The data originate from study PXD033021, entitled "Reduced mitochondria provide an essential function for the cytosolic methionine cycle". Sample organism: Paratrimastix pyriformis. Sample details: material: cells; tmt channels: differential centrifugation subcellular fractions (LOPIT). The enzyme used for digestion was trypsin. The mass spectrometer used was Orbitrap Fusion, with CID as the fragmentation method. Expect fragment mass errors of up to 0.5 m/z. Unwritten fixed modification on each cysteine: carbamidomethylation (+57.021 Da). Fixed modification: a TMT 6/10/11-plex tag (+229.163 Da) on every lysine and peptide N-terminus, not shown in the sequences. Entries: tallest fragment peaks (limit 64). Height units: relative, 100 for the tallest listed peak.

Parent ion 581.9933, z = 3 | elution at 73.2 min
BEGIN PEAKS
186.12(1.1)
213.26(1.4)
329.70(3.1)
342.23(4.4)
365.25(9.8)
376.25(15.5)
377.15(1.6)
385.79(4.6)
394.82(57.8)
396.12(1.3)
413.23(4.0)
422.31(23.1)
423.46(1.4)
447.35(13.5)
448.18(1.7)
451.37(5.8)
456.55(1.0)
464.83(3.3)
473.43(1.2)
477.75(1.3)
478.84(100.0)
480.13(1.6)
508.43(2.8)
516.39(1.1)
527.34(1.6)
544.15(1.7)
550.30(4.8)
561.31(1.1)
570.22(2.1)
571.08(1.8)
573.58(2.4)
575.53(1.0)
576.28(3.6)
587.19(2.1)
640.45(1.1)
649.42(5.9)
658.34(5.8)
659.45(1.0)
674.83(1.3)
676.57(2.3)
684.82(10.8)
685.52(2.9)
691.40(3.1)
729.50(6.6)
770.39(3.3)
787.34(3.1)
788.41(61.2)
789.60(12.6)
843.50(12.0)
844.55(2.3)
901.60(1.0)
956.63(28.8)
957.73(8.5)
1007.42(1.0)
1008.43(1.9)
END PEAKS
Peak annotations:
  478.84 b8++
  788.41 y5
  394.82 y5++
  956.63 b8
  422.31 b7++
  376.25 y1
  447.35 y2
  789.60 y5 isotope
  843.50 b7
  684.82 b12++
  365.25 b6++
  957.73 b8 isotope
  729.50 b6
  649.42 b11++
  658.34 b5
  451.37 y6++
  413.23 b7-H2O++
  770.39 y5-H2O
  691.40 y4
  508.43 y7++
  844.55 b7 isotope
  448.18 y2 isotope
  377.15 y1 isotope
  659.45 b5 isotope
Proposed sequence: TNAAAANLPDEAK
ID confidence: confident, 99%
Also possible: none
PTMs: only the fixed ones
Molecular formula: C69[13C]8H128N18[15N]2O25
Calculated mass: 1742.9569 Da
Cleavages seen: 7 of 12
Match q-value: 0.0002